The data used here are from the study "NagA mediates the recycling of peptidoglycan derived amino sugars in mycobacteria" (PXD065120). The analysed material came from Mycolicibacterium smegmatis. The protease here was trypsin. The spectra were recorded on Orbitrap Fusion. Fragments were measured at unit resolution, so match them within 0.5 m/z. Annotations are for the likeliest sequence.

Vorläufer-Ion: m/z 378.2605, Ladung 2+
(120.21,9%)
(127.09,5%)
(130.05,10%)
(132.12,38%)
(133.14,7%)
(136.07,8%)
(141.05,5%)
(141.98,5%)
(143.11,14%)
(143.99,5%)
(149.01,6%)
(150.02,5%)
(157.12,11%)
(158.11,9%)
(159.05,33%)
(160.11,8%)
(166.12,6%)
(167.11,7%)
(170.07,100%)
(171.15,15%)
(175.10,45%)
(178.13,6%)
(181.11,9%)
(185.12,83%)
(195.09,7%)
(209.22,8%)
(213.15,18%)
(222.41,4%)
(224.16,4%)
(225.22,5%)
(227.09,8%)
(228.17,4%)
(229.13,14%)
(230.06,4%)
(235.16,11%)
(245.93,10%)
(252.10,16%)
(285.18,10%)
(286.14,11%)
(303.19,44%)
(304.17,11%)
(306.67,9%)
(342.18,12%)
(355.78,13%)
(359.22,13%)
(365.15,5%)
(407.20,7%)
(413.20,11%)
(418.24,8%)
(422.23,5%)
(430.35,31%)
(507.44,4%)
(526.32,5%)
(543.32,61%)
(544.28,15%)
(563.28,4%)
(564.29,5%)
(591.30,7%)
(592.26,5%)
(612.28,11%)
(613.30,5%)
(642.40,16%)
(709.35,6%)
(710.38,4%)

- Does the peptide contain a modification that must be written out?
  Modifications to report: none.

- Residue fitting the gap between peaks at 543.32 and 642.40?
  Observed difference: 99.08. Matching residue: valine (V). Residue mass: 99.07.

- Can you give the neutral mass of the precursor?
  754.506 Da, the result of (m/z minus 1.00728) times 2.

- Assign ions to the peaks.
  m/z 175.10: y1
m/z 359.22: y3
m/z 430.35: y4
m/z 543.32: y5
m/z 642.40: y6
m/z 213.15: b2
m/z 157.12: y1-H2O
m/z 229.13: y2-NH3
m/z 342.18: y3-NH3
m/z 413.20: y4-NH3
m/z 526.32: y5-NH3
m/z 195.09: b2-H2O
m/z 563.28: b6-H2O
m/z 185.12: a2
m/z 544.28: y5 iso1

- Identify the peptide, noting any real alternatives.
  IVIALAR
Match probability: 98%

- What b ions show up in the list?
  b2.